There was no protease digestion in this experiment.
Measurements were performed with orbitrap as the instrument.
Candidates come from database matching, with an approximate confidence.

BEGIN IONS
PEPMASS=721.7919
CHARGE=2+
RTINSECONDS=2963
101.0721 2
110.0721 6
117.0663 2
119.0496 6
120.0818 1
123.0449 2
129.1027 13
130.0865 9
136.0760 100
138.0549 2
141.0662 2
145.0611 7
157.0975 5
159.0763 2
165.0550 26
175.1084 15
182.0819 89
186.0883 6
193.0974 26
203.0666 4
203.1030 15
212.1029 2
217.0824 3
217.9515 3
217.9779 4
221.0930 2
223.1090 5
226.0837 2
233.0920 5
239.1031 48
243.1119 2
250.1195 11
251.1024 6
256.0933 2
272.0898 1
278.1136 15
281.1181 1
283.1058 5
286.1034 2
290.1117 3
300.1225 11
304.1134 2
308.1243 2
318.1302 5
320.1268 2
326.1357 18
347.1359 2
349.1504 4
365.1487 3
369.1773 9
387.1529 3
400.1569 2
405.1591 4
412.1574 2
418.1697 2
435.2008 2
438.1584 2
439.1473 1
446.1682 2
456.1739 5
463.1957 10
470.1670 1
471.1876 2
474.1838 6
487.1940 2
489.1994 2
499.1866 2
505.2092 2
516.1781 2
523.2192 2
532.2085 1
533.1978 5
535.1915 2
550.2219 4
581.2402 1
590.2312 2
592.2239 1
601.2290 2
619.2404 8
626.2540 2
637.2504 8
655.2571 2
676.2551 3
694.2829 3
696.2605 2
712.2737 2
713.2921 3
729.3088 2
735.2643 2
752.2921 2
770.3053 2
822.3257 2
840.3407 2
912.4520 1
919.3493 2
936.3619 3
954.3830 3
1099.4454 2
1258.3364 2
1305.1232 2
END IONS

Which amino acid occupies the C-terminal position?
Y (tyrosine).

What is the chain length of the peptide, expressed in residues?
13 amino acid residues.

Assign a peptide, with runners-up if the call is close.
1. TTDSSYGQNYSGY (0.99)

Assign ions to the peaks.
  101.0721 immonium Q
  117.0663 int SG-CO
  136.0760 immonium Y
  145.0611 int SG
  175.1084 a_2+
  182.0819 y_1+
  186.0883 int GQ
  203.0666 int DS
  203.1030 b_2+
  217.0824 int TD
  221.0930 y_2-H2O+
  223.1090 int SY-CO
  233.0920 int SY-H2O
  239.1031 y_2+
  250.1195 int NY-CO
  251.1024 int SY
  278.1136 int NY
  286.1034 int TDS-H2O
  300.1225 b_3-H2O+
  304.1134 int TDS
  308.1243 y_3-H2O+
  318.1302 b_3+
  326.1357 y_3+
  347.1359 int NYS-H2O
  349.1504 int YGQ
  365.1487 int NYS
  387.1529 b_4-H2O+
  405.1591 b_4+
  463.1957 int YGQN
  471.1876 y_4-H2O+
  474.1838 b_5-H2O+
  489.1994 y_4+
  637.2504 b_6-H2O+
  655.2571 b_6+
  712.2737 b_7+
  713.2921 y_6-H2O+
  770.3053 y_7-H2O+
  822.3257 b_8-H2O+
  840.3407 b_8+
  954.3830 b_9+

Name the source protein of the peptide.
TATA-binding protein-associated factor 2N (TAF15, Q92804), residues 41 to 53.